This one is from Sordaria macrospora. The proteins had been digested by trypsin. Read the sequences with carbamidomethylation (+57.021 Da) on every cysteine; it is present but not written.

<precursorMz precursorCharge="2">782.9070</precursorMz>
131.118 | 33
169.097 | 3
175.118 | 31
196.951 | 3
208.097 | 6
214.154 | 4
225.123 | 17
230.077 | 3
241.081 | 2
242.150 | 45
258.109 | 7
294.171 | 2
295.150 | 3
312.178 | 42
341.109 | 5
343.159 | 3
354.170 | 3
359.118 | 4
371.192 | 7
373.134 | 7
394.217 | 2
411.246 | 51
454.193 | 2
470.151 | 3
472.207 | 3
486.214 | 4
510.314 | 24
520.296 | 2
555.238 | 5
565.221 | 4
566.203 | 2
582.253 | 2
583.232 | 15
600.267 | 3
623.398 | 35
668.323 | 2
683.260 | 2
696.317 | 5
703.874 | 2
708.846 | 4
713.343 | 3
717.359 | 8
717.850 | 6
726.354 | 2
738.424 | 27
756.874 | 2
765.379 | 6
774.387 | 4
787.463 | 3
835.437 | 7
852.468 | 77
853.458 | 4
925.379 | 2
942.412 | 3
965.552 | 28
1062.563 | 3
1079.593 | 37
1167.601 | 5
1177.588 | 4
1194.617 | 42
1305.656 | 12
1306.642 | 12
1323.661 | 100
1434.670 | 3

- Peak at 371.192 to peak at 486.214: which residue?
  Measured gap 115.022 versus residue mass 115.027: a match to aspartate (D).

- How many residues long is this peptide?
  It contains 13 residues.

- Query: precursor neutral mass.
  Taking the proton mass 1.00728 off the m/z and then multiplying by 2 gives 1563.799 Da.

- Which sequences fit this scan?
  1) LQEDNLNDLVVHR: secure, 99%

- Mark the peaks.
  y1: 175.118
a2: 214.154
b2-NH3: 225.123
internal DN: 230.077
b2: 242.150
internal QE: 258.109
y2-NH3: 295.150
y2: 312.178
internal EDN-H2O: 341.109
internal DNL: 343.159
internal EDN: 359.118
b3: 371.192
internal QED: 373.134
y3-NH3: 394.217
y3: 411.246
b4: 486.214
y4: 510.314
b5-H2O: 582.253
b5-NH3: 583.232
b5: 600.267
y5: 623.398
b6-NH3: 696.317
b6: 713.343
y12-H2O++: 717.359
y12-NH3++: 717.850
y6: 738.424
p-NH3++: 774.387
y7-NH3: 835.437
y7: 852.468
b8: 942.412
y8: 965.552
y9-NH3: 1062.563
y9: 1079.593
y10-NH3: 1177.588
y10: 1194.617
y11-H2O: 1305.656
y11-NH3: 1306.642
y11: 1323.661

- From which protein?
  Glutamine synthetase (SMACR_07837, A0A8S8ZSJ5), residues 241 to 253.

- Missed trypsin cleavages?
  Zero.

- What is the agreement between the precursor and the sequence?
  The m/z should be 782.9075 in theory, so the error is -0.7 ppm.

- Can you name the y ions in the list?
  y1, y2, y3, y4, y5, y6, y7, y8, y9, y10 and y11.